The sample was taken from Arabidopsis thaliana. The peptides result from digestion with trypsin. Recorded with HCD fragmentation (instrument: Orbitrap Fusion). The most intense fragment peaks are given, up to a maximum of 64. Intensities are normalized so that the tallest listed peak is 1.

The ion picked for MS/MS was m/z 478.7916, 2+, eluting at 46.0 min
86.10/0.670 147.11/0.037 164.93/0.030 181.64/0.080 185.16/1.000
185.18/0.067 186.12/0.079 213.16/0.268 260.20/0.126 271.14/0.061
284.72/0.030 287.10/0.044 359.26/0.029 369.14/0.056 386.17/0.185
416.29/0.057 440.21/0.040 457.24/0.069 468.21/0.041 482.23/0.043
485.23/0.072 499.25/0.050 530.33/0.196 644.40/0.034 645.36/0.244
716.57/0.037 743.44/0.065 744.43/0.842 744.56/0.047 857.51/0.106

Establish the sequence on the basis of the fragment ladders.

The neutral mass is 955.569 Da for the 2+ precursor at m/z 478.7916.

Here is the y series, read from the C-terminus and starting from water plus a proton (19.018):
y1 147.11: +128.09 = K
y2 260.20: +113.09 = L/I
y3 359.26: +99.06 = V
y4 416.29: +57.03 = G
y5 530.33: +114.04 = N
y6 645.36: +115.03 = D
y7 744.43: +99.07 = V
y8 857.51: +113.08 = L/I
From the last y ion up to MH+: 99.07 = V

Spectrum assigned to VIVDNGVLK (calc. 955.570 Da). These steps cannot tell L from I.

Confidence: 99%
Peak assignments: 147.11 -> y1 +K | 260.20 -> y2 +L | 359.26 -> y3 +V | 416.29 -> y4 +G | 530.33 -> y5 +N | 645.36 -> y6 +D | 744.43 -> y7 +V | 857.51 -> y8 +I | 213.16 -> b2 +VI | 185.16 -> a2 | 271.14 -> int(NGV) | 287.10 -> int(DNG) | 386.17 -> int(VDNG) | 86.10 -> imm. L/I